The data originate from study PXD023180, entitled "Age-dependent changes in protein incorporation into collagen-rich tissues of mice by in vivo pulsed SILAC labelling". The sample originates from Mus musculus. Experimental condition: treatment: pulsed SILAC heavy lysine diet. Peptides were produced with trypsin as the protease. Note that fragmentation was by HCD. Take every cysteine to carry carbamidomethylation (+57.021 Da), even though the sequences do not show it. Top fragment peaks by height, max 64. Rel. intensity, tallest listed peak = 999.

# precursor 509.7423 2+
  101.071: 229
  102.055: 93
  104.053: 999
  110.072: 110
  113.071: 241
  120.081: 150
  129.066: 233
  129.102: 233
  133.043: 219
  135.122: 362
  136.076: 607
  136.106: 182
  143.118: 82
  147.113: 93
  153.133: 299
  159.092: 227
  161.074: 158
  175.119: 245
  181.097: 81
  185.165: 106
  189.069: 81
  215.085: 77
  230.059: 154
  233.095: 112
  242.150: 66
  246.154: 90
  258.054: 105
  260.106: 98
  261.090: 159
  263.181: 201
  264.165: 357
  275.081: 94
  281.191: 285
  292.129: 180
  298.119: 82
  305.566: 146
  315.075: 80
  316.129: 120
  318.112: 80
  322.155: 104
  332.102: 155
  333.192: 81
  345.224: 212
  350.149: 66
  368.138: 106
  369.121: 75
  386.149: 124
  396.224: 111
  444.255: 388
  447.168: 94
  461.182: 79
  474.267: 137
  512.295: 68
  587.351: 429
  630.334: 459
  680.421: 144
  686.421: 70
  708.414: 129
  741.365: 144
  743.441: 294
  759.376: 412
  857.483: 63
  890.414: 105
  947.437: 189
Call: AGMEWYQK(+6.02)
Posterior probability: 0.99
Close rivals: none
Mods: a heavy SILAC label on K8
Molecular formula: C40[13C]6H65N11O13S
Calculated monoisotopic mass: 1017.4685 Da
Explained intensity: 60%
Protein: Dermatopontin (Dpt, Q9QZZ6)
Protein positions: 98-105
Annotated peaks:
mz,ion
101.071,a2+
102.055,immonium E
104.053,immonium M
129.066,b2+
135.122,y1-H2O+
136.076,immonium Y
136.106,y1-NH3+
153.133,y1+
159.092,immonium W
161.074,internal GM-CO
189.069,internal GM
233.095,internal ME-CO
260.106,b3+
261.090,internal ME
263.181,y2-H2O+
264.165,y2-NH3+
281.191,y2+
292.129,internal YQ
298.119,internal EW-H2O
316.129,internal EW
318.112,internal GME
322.155,internal WY-CO
350.149,internal WY
444.255,y3+
447.168,internal MEW
630.334,y4+
741.365,y5-H2O+
759.376,y5+
890.414,y6+
947.437,y7+